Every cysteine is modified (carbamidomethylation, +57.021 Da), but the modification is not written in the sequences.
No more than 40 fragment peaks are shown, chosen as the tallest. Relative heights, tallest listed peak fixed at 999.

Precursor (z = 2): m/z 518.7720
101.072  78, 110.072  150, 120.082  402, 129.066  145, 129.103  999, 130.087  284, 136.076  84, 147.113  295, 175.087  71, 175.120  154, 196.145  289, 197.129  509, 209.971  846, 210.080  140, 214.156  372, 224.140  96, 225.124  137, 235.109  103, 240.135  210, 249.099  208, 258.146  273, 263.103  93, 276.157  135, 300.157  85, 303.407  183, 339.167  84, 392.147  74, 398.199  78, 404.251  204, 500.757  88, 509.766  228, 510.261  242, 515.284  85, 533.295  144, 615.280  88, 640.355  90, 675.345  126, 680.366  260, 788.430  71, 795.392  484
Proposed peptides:
#1 QIDFEKEK 99%
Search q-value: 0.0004
Protein: Serine/threonine-protein phosphatase Pgam5, mitochondrial (Pgam5, O46084)
Protein positions: 152-159
Residues the ladder does not order: Q1-I2
Peaks accounted for:
101.072  78 a_1+, 110.072  150 unknown, 120.082  402 immonium F, 129.066  145 unknown, 129.103  999 y_1-H2O+, 130.087  284 y_1-NH3+, 136.076  84 unknown, 147.113  295 y_1+, 175.087  71 unknown, 175.120  154 unknown, 196.145  289 unknown, 197.129  509 unknown, 209.971  846 unknown, 210.080  140 unknown, 214.156  372 a_2+, 224.140  96 b_2-H2O+, 225.124  137 b_2-NH3+, 235.109  103 int. DF-CO, 240.135  210 unknown, 249.099  208 unknown, 258.146  273 y_2-H2O+, 263.103  93 int. DF, 276.157  135 y_2+, 300.157  85 unknown, 303.407  183 unknown, 339.167  84 b_3-H2O+, 392.147  74 int. DFE, 398.199  78 y_6++, 404.251  204 y_3+, 500.757  88 unknown, 509.766  228 p-H2O++, 510.261  242 p-NH3++, 515.284  85 y_4-H2O+, 533.295  144 y_4+, 615.280  88 b_5-H2O+, 640.355  90 unknown, 675.345  126 unknown, 680.366  260 y_5+, 788.430  71 unknown, 795.392  484 y_6+

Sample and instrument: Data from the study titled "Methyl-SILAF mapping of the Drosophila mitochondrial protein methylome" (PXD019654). The sample was prepared from Drosophila melanogaster. Enzymatic digestion was performed using trypsin. Precursor fragmentation: HCD.